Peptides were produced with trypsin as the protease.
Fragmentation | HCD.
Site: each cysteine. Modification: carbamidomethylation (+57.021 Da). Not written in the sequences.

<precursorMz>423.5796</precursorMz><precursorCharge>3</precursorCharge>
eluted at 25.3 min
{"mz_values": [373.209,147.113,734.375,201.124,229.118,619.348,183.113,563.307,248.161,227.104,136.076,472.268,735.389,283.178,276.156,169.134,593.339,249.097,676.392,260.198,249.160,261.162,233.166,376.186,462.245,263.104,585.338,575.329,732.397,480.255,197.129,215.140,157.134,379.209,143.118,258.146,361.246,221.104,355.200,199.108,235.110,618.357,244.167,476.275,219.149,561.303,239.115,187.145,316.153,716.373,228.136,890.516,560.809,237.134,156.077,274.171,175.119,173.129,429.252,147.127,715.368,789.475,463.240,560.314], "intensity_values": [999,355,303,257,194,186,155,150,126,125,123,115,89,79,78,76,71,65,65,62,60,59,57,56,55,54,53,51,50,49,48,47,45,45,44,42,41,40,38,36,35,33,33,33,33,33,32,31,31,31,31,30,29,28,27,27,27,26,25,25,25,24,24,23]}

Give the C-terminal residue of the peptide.
K = lysine.

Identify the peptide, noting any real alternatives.
IQHTLISDITK
How sure: near certain

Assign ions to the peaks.
147.113 y1, 563.307 y5, 248.161 y2, 593.339 b5, 676.392 y6, 462.245 b4-H2O, 575.329 b5-H2O, 480.255 b4, 379.209 b3, 361.246 y3, 476.275 y4, 316.153 internal-ISD, 890.516 y8, 789.475 y7

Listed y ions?
y1, y2, y3, y4, y5, y6, y7 and y8.

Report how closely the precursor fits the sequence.
The m/z calculates to 423.5785, so the error is +2.7 ppm.

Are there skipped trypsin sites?
None present.